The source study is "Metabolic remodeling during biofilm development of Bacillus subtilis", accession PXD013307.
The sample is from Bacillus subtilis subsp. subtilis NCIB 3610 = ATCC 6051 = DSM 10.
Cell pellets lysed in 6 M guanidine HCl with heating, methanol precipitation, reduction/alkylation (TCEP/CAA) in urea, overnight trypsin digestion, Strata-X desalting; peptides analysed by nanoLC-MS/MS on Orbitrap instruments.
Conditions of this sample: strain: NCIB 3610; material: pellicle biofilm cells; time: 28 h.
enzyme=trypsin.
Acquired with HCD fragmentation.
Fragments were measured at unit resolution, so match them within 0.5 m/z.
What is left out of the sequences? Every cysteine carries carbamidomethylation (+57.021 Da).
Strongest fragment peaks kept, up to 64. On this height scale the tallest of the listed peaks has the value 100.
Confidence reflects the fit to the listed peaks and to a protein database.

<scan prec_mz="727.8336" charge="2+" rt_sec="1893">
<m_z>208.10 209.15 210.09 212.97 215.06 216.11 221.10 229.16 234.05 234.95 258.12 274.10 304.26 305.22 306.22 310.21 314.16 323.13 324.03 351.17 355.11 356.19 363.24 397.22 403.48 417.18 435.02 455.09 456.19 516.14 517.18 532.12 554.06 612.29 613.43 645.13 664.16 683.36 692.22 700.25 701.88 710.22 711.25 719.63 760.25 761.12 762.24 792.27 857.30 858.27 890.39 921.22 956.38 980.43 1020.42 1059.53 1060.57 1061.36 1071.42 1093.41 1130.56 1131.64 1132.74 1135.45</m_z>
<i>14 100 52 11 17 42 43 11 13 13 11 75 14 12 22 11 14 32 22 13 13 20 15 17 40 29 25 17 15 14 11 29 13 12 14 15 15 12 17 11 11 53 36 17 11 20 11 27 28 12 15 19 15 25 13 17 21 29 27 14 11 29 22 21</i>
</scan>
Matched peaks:
221.10,b(2)
417.18,y(3)
435.02,b(4)
516.14,b(5)-H2O
532.12,y(4)
645.13,y(5) or b(6)-H2O
792.27,y(6) or b(7)-H2O
921.22,y(7)
1020.42,y(8)
1135.45,y(9)
Candidate sequences: {"GYVDVEM[+15.9949]IDQNR": 0.90}
Modifications: oxidation on M7 | Theoretical neutral mass: 1453.6507 Da | Precursor mass error: +1.3 ppm | Explained intensity: 17% | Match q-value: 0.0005 | Organism: Bacillus subtilis | Precursor neutral mass: 1453.653 Da | Order not fixed by the main ion series: G1-Y2, E6-I8, Q10-R12